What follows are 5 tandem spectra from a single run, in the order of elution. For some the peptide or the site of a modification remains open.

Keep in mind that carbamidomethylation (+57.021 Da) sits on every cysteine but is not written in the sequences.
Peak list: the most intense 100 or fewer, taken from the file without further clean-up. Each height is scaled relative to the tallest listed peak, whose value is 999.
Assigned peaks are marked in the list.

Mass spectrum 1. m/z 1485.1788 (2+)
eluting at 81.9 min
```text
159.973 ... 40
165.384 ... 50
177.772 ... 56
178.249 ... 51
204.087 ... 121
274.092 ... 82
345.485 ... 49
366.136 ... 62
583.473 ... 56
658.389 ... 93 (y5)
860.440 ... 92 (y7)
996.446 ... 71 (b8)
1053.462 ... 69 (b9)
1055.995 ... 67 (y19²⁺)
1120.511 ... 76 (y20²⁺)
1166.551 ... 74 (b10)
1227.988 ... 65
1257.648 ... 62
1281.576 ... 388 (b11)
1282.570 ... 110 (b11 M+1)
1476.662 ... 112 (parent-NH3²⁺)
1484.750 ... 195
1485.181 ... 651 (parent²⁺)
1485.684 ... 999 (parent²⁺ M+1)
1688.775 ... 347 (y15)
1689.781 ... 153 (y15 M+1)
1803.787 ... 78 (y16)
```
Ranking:
* WEVISDEHGIDPTGTYHGDSDLQLER, probability 90%

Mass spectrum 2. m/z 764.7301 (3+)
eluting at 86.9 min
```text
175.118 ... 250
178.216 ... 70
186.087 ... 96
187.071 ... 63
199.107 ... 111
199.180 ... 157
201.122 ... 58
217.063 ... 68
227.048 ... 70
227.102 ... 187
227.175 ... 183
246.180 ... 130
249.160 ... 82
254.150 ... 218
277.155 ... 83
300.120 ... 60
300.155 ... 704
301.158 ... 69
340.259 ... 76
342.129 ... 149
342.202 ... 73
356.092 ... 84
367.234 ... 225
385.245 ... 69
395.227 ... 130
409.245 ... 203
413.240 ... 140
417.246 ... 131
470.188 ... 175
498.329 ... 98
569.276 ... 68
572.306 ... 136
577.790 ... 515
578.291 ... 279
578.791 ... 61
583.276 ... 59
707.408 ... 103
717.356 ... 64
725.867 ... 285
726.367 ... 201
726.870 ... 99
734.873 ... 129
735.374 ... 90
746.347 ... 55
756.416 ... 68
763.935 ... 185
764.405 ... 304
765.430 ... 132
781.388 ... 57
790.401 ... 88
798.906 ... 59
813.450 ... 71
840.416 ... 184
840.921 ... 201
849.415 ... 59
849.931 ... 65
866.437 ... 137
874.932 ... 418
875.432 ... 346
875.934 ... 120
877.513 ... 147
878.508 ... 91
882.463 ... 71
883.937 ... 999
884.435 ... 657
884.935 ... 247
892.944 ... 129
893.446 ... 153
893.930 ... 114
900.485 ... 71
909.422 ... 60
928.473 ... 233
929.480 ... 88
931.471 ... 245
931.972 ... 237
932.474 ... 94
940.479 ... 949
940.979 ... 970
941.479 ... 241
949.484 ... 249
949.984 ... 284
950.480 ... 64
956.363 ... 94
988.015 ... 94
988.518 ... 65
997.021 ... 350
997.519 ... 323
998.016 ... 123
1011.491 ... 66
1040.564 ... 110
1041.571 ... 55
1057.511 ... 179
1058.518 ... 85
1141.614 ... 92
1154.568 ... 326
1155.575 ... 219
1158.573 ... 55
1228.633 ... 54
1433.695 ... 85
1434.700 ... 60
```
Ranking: none found

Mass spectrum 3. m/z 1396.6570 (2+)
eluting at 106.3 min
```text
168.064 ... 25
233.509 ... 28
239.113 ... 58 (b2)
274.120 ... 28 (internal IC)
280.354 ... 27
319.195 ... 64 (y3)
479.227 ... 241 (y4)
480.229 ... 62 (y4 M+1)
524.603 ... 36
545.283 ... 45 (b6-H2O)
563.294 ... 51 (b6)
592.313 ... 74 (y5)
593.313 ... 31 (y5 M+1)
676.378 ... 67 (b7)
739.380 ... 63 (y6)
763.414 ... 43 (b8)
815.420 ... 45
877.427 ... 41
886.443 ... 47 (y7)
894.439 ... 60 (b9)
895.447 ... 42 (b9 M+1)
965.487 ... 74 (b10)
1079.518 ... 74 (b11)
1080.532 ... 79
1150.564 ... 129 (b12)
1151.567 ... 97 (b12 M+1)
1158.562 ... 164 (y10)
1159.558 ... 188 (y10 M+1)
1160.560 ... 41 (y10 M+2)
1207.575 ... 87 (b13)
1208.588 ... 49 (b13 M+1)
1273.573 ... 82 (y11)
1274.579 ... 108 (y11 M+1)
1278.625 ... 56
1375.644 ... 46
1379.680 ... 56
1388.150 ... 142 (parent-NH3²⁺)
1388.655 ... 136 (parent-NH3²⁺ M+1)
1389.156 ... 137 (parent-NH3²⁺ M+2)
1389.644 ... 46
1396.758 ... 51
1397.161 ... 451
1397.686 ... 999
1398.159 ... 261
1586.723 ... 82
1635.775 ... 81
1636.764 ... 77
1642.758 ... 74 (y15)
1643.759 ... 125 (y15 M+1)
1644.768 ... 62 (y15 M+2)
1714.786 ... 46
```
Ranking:
* HTGPGILSMANAGPNTN(+0.98)GSQFFICTAK, probability 98%

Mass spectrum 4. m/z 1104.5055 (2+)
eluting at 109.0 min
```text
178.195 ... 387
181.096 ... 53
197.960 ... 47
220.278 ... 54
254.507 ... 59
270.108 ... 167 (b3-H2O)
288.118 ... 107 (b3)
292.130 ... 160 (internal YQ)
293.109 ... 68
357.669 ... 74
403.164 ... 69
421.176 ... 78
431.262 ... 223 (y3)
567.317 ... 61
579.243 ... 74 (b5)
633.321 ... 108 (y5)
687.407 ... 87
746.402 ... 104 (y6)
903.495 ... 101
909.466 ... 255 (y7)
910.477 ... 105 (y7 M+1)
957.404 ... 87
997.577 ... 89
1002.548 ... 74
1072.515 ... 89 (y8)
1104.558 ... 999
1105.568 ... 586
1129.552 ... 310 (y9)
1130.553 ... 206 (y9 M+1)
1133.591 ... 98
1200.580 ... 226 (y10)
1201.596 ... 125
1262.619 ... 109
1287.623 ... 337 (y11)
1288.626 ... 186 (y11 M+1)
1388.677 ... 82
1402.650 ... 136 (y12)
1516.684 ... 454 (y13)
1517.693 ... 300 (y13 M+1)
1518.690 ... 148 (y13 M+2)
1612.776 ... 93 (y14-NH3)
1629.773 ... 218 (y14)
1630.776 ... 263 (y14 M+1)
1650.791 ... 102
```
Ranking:
* ASEYQLNDSAGYYLSDLE(+14.02)R, probability 65%
* ASEYQLNDSAGYYLSDLER(+14.02), probability 20%
* anything else, probability 15%
Positional isomers that this scan does not fully resolve.

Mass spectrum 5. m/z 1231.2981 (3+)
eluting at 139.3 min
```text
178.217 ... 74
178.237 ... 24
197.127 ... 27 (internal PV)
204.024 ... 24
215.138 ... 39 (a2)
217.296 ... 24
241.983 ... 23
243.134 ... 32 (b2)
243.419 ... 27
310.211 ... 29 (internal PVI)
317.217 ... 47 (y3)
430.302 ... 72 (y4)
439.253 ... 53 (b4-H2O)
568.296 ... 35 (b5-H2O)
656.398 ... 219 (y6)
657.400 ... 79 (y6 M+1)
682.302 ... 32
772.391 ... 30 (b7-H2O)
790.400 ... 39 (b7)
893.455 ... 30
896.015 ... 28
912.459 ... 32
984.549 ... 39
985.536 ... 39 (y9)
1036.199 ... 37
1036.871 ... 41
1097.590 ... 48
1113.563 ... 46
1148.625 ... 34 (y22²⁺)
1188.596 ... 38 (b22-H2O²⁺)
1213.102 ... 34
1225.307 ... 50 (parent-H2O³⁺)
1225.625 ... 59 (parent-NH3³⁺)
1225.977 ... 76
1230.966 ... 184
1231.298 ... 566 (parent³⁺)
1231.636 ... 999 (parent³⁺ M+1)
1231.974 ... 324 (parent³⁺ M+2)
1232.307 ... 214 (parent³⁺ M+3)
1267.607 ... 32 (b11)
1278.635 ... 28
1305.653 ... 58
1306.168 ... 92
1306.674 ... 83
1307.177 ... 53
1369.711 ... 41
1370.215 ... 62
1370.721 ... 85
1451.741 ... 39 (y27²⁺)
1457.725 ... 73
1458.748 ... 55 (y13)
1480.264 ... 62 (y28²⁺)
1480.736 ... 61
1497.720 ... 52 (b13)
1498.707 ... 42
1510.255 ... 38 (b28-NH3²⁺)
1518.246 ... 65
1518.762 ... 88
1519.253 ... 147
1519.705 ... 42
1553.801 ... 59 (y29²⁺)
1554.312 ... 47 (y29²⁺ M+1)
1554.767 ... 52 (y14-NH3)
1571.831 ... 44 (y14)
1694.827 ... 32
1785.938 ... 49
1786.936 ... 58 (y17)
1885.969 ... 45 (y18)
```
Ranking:
* ELLTEFGYKGEETPVIVGSALCALEGR(+0.98)DPELGLK, probability 35%
* anything else, probability 65%

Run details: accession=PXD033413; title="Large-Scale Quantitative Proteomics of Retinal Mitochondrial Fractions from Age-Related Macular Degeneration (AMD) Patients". Material from Homo sapiens was analysed. Sample conditions: material: retinal pigment epithelium, organelle-enriched fraction; clinical group: early AMD (Minnesota Grading System stage 2). The sample was digested using trypsin. Analysis was carried out on Orbitrap Fusion Lumos.